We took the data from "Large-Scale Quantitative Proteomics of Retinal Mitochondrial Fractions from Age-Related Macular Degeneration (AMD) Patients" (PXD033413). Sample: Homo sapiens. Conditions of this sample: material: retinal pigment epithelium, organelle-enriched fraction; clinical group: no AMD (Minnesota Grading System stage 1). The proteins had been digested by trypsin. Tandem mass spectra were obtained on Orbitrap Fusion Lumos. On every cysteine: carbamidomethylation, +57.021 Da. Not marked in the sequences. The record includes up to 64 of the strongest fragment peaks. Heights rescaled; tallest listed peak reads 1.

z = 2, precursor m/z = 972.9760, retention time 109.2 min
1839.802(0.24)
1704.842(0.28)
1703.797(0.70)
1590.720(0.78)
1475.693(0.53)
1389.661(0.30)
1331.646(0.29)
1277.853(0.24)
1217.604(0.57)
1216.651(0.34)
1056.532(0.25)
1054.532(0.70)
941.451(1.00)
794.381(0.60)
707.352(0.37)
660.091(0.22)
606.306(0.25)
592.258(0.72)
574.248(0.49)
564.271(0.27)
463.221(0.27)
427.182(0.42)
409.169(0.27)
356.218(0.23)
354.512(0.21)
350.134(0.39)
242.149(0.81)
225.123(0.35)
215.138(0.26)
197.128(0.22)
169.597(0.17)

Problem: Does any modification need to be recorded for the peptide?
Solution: No, none.

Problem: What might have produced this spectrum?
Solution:
#1 LQLDSGNYLFSTSAICR [high, 99%]

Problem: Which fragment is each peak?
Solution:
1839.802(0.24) ?
1704.842(0.28) ?
1703.797(0.70) y15
1590.720(0.78) y14
1475.693(0.53) y13
1389.661(0.30) ?
1331.646(0.29) y11
1277.853(0.24) ?
1217.604(0.57) y10
1216.651(0.34) ?
1056.532(0.25) ?
1054.532(0.70) y9
941.451(1.00) y8
794.381(0.60) y7
707.352(0.37) y6
660.091(0.22) ?
606.306(0.25) y5
592.258(0.72) ?
574.248(0.49) ?
564.271(0.27) ?
463.221(0.27) ?
427.182(0.42) ?
409.169(0.27) ?
356.218(0.23) ?
354.512(0.21) ?
350.134(0.39) ?
242.149(0.81) b2
225.123(0.35) b2-NH3
215.138(0.26) ?
197.128(0.22) ?
169.597(0.17) ?

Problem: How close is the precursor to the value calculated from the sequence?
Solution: The expected m/z is 972.9778, making the error -1.9 ppm.

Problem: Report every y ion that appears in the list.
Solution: y5, y6, y7, y8, y9, y10, y11, y13, y14 and y15.